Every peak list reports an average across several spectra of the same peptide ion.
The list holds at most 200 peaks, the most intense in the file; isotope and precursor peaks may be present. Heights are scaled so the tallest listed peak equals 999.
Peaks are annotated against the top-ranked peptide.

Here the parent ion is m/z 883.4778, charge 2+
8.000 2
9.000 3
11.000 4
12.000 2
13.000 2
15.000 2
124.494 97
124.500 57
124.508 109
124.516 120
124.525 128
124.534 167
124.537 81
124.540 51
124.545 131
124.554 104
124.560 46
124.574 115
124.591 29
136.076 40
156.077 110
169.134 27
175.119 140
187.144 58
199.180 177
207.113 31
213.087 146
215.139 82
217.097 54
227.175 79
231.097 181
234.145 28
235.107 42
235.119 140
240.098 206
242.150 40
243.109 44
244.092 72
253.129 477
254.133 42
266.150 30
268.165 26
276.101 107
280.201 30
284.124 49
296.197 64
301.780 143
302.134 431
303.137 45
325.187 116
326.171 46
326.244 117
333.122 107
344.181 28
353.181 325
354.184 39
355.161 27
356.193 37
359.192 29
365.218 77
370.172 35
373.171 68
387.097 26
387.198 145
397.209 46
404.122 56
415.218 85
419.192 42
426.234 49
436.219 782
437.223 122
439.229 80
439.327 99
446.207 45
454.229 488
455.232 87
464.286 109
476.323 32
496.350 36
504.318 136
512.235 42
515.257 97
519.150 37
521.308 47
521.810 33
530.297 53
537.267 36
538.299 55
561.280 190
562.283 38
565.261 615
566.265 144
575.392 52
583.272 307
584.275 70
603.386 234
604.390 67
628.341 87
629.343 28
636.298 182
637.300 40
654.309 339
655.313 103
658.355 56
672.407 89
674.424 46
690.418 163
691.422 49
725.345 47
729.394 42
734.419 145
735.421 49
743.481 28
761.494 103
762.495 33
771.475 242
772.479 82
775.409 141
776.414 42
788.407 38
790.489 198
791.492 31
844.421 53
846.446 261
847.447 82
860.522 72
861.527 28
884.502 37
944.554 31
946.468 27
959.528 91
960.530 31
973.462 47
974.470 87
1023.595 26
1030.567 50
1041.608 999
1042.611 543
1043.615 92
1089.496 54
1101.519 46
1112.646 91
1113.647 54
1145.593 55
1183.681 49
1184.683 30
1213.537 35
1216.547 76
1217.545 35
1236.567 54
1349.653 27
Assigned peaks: y(1) (156.077); y(2) (253.129); y(4) (439.229); y(5) (538.299); y(7) (734.419); y(9) (944.554); y(10) (1041.608); y(10)^2+ (521.308); y(11) (1112.646); y(12) (1183.681); b(2) (240.098); b(3) (353.181); b(4) (454.229); b(5) (583.272); b(6) (654.309); b(7) (725.345); y(2)-H2O (235.119); y(10)-H2O (1023.595); b(4)-H2O (436.219); b(5)-H2O (565.261); b(6)-H2O (636.298); a(3) (325.187); a(4) (426.234); internal-LT-CO (187.144); internal-TE-H2O (213.087); internal-LT (215.139); internal-TE (231.097); internal-QL (242.150); internal-APP (266.150); internal-TEA-H2O (284.124); internal-PVV (296.197); internal-TEA (302.134); internal-LTE-H2O (326.171); internal-LTE (344.181); internal-TEAA (373.171); internal-LTEA (415.218); internal-PPLPV (504.318); internal-PPLPVV (603.386); y(2) M+1 (254.133); internal-TEA M+1 (303.137); b(3) M+1 (354.184); b(4)-H2O M+1 (437.223); b(4) M+1 (455.232); y(10)^2+ M+1 (521.810); b(5)-H2O M+1 (566.265); b(5) M+1 (584.275); internal-PPLPVV M+1 (604.390); b(6)-H2O M+1 (637.300); b(6) M+1 (655.313); y(7) M+1 (735.421); y(10) M+1 (1042.611); y(10) M+2 (1043.615); y(11) M+1 (1113.647); y(12) M+1 (1184.683)
Assignment: Q(pyro)QLTEAAPPLPVVSVPH (0.99)
Mods: cyclisation to pyroglutamate on Q1 | Monoisotopic mass: 1764.9410 Da | Share of listed intensity explained: 57% | Bonds covered: 12 of 16 | From protein: Anthranilate synthase component 1 (trpE, P00895) | Residues: 217-233 | Stretches of unproven order: Q1-Q2, P9-L10, P11-V12, S14-V15

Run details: Material from Escherichia coli was analysed. Fragmentation method: HCD.